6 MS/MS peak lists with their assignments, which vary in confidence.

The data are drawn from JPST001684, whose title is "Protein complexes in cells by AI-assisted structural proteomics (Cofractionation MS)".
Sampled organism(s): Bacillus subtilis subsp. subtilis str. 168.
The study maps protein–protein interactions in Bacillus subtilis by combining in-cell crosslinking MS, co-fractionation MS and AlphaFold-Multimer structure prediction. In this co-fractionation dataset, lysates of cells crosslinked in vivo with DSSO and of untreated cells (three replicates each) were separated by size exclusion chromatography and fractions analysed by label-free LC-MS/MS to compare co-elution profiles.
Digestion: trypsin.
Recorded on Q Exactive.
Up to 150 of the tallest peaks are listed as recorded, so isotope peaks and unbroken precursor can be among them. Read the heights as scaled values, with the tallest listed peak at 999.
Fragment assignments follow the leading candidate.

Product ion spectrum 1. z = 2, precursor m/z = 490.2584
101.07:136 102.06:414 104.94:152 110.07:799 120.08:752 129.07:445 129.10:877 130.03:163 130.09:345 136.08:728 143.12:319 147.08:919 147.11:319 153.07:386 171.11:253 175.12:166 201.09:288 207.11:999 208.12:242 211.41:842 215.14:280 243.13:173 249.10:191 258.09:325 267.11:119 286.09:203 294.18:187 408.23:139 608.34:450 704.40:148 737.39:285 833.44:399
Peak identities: no assignments
Proposed peptide: no reliable match

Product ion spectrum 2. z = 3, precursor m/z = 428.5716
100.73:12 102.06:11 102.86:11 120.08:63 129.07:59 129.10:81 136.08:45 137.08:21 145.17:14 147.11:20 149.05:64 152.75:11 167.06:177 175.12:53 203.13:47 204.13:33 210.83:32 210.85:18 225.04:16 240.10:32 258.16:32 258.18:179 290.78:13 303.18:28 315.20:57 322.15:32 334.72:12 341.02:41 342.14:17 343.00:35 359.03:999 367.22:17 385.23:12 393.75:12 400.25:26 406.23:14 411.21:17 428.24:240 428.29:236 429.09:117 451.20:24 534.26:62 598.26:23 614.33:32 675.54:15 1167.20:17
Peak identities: no assignments
Proposed peptide: no reliable match

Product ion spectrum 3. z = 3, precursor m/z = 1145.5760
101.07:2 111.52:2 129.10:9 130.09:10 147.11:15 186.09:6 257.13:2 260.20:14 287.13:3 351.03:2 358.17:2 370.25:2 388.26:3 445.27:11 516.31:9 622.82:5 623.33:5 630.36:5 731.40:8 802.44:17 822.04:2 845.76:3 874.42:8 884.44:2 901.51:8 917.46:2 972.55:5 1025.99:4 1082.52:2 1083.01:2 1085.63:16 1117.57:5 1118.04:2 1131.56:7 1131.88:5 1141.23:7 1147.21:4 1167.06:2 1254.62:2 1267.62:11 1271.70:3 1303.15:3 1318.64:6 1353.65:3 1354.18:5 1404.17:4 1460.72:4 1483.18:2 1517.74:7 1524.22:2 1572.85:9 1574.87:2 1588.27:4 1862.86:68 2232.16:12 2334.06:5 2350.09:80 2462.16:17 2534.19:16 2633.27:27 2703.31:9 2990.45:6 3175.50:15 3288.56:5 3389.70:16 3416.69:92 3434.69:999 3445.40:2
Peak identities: no assignments
Proposed peptide: no peptide assigned

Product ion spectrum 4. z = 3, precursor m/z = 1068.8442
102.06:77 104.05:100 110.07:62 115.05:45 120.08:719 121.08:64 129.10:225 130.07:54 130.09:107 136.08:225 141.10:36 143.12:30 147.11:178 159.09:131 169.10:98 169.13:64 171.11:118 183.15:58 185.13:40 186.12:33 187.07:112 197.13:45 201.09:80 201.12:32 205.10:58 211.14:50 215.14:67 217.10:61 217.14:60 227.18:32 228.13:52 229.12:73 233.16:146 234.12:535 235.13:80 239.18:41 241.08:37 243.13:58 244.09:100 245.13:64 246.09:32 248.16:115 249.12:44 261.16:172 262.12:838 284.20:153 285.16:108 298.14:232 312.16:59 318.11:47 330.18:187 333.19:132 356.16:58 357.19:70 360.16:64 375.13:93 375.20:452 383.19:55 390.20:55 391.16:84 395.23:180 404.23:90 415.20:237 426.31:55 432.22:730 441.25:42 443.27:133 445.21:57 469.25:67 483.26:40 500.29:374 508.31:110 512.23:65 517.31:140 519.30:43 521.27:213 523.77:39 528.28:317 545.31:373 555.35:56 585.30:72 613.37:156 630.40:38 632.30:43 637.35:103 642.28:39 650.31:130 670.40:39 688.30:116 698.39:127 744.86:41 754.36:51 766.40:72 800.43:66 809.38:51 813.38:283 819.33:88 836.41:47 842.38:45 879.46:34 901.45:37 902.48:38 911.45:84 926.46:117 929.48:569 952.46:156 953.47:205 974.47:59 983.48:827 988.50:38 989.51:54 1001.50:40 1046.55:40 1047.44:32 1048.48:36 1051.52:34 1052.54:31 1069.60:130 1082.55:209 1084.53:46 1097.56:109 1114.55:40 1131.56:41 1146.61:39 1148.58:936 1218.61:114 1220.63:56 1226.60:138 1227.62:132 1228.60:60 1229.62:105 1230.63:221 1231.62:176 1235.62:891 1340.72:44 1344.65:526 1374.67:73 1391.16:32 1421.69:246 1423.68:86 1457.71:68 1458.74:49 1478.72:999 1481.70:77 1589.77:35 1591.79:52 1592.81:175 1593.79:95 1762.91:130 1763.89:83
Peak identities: 102.06 -> immonium E, 104.05 -> immonium M, 120.08 -> immonium F, 121.08 -> immonium F iso1, 129.10 -> y(1)-H2O+, 130.09 -> y(1)-NH3+, 136.08 -> immonium Y, 147.11 -> y(1)+, 159.09 -> immonium W, 244.09 -> internal GGE, 262.12 -> internal FGG, 298.14 -> internal EPA, 318.11 -> internal GEM, 333.19 -> y(2)+, 360.16 -> internal MID, 375.13 -> internal ENM, 391.16 -> internal EFGG, 426.31 -> b(4)+, 445.21 -> internal PAEF, 521.27 -> y(4)+, 555.35 -> b(5)+, 632.30 -> y(5)-H2O+, 650.31 -> y(5)+, 800.43 -> b(7)+, 813.38 -> y(6)+, 926.46 -> y(7)+, 929.48 -> b(8)+, 983.48 -> y(8)+, 1082.55 -> y(9)+, 1097.56 -> b(10)+, 1226.60 -> b(11)+, 1229.62 -> y(10)+, 1344.65 -> y(11)+, 1457.71 -> y(12)+
Proposed peptide: KALLENMEPAEFGGEMIDFVGLYESTWK - high, 99%
Molecular formula: C146H218N32O45S2
Cleavages seen: 17 of 27
Protein match: Cysteine desulfurase SufS (sufS, O32164)
Order not shown by the fragments: K1-L4, N6-M7, P9-A10, F12-M16, S25-T26

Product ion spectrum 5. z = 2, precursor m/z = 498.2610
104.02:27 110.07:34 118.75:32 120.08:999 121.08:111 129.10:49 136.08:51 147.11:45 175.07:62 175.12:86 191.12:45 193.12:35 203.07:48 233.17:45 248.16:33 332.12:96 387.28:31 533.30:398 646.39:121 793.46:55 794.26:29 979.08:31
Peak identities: 120.08 -> immonium F, 121.08 -> immonium F iso1, 175.07 -> a(2)+, 175.12 -> y(1)+, 203.07 -> b(2)+, 332.12 -> b(3)-H2O+, 533.30 -> y(5)+, 646.39 -> y(6)+, 793.46 -> y(7)+
Proposed peptide: DSFISSALR - fairly high, 85%; or none of these - very low, 15%
Molecular formula: C43H70N12O15
Cleavages seen: 4 of 8
Protein match: Uncharacterized HTH-type transcriptional regulator YusT (yusT, O32186)
Order not shown by the fragments: D1-S2, S5-L8

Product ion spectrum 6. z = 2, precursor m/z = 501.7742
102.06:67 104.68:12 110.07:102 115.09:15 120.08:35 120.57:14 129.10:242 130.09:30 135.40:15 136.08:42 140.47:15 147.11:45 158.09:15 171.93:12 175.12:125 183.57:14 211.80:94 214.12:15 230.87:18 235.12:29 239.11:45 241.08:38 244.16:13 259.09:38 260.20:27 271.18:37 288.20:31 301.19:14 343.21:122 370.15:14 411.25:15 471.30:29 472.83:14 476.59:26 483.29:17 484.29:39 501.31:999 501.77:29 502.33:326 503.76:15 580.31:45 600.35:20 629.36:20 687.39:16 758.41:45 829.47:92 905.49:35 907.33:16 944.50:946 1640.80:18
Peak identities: no assignments
Proposed peptide: no confident match